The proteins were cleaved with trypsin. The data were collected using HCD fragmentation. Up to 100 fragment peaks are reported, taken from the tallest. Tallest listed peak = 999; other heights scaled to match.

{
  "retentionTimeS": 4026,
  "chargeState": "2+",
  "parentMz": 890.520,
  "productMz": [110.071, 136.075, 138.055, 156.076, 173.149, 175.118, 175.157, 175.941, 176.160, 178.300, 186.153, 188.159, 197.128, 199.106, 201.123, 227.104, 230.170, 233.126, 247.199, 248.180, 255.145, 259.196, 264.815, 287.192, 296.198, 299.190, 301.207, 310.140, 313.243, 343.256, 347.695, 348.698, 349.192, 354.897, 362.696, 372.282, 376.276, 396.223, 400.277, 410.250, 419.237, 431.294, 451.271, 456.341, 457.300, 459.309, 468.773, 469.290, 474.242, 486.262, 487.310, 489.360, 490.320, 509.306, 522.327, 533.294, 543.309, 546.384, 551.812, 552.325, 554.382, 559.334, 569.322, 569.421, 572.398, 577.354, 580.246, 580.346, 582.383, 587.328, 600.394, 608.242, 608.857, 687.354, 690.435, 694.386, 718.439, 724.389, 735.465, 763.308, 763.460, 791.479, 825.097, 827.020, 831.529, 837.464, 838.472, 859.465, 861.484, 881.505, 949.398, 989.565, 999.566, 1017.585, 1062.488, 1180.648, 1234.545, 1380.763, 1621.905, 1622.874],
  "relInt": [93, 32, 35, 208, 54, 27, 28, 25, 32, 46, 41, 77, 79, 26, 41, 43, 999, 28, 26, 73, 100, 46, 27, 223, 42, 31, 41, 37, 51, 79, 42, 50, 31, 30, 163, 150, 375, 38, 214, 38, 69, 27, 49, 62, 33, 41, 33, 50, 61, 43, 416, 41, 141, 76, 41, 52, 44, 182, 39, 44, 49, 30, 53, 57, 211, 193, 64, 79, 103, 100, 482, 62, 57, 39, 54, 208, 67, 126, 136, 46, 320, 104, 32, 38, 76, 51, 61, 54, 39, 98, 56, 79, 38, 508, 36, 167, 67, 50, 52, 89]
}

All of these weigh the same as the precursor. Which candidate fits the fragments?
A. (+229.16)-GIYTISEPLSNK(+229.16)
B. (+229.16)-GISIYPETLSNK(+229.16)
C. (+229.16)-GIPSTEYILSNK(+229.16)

(+229.16)-GISIYPETLSNK(+229.16), choice B. How many b and y ions match? 7 for A, 14 for B and 7 for C.

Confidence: confident, 99%
Fragment assignments: Y immonium at 136.075; int. IS at 201.123; int. PE at 227.104; tag ion at 230.170; a(1) at 259.196; b(1) at 287.192; a(2) at 372.282; y(1) at 376.276; b(2) at 400.277; a(3) at 459.309; b(3) at 487.310; y(2) at 490.320; y(3)-H2O at 559.334; a(4) at 572.398; y(3) at 577.354; b(4)-H2O at 582.383; b(4) at 600.394; y(4) at 690.435; a(5) at 735.465; b(5) at 763.460; y(5) at 791.479; prec-H2O^2 at 881.505; b(7) at 989.565; y(7)-H2O at 999.566; y(7) at 1017.585; y(8) at 1180.648; y(10) at 1380.763